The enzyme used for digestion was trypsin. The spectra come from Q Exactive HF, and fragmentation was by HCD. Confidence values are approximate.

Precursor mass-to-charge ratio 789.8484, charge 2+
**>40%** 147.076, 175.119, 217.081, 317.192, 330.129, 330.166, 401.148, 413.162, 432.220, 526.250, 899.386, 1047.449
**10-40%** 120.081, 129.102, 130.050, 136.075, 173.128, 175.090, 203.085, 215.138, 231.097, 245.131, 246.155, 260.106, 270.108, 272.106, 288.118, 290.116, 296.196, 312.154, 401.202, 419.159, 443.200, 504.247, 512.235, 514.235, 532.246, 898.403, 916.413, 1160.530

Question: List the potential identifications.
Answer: MASELMQPSGDDAAR
Estimated confidence: near certain, 99%

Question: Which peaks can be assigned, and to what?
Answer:
- a2+, 175.09
- y1+, 175.12
- b2+, 203.09
- int SE, 217.08
- int LM, 245.13
- y2+, 246.16
- int MQ, 260.11
- int ASE-H2O, 270.11
- b3-H2O+, 272.11
- int ASE, 288.12
- b3+, 290.12
- int SEL-H2O, 312.15
- y3+, 317.19
- int SEL, 330.17
- b4-H2O+, 401.15
- int ASEL, 401.20
- b4+, 419.16
- y4+, 432.22
- a5+, 504.25
- b5-H2O+, 514.24
- b5+, 532.25
- y9-H2O+, 898.40
- y9-NH3+, 899.39
- y9+, 916.41
- y10+, 1047.45
- y11+, 1160.53

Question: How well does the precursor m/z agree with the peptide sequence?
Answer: Computed m/z 789.8480, giving +0.5 ppm error.

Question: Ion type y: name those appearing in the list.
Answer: y1, y2, y3, y4, y9, y10 and y11.

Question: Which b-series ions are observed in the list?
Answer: b2, b3, b4 and b5.